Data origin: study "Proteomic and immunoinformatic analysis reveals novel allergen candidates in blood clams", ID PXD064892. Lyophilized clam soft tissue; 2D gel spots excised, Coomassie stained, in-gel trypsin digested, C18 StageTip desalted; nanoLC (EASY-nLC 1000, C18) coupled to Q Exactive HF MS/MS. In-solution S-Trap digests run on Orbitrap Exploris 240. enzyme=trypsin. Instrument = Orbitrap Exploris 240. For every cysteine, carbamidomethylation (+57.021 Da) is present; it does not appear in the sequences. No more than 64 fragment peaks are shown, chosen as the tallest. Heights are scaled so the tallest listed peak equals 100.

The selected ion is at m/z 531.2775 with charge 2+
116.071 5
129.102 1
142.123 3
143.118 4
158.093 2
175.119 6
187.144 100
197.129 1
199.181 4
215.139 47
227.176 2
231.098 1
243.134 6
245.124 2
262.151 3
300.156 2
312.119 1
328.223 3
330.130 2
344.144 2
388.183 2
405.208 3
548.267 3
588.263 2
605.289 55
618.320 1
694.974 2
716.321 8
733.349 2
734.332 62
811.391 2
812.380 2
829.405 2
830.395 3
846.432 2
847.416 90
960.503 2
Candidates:
- TLLEGE(+14.02)E(+14.02)SR	90%
Elemental formula: C44H76N12O18 | Matched intensity: 95% | Measured neutral mass: 1060.540 Da | Order not shown by the fragments: none
Peaks accounted for:
a2+: 187.144
y7+: 847.416
y6+: 734.332
y5+: 605.289
b2+: 215.139
y6-H2O+: 716.321
y1+: 175.119
LE internal: 243.134
LL-CO internal: 199.181
y3+: 405.208
y4+: 548.267
b3+: 328.223
y2+: 262.151
y7-NH3+: 830.395
y8+: 960.503
y5-NH3+: 588.263
GE(+14.02)E(+14.02) internal: 344.144
y7-H2O+: 829.405
y3-NH3+: 388.183
LEG internal: 300.156
y1-NH3+: 158.093
y2-NH3+: 245.124
LL internal: 227.176
EGE(+14.02) internal: 330.130
b2-H2O+: 197.129
E(+14.02)S internal: 231.098
EGE(+14.02)-H2O internal: 312.119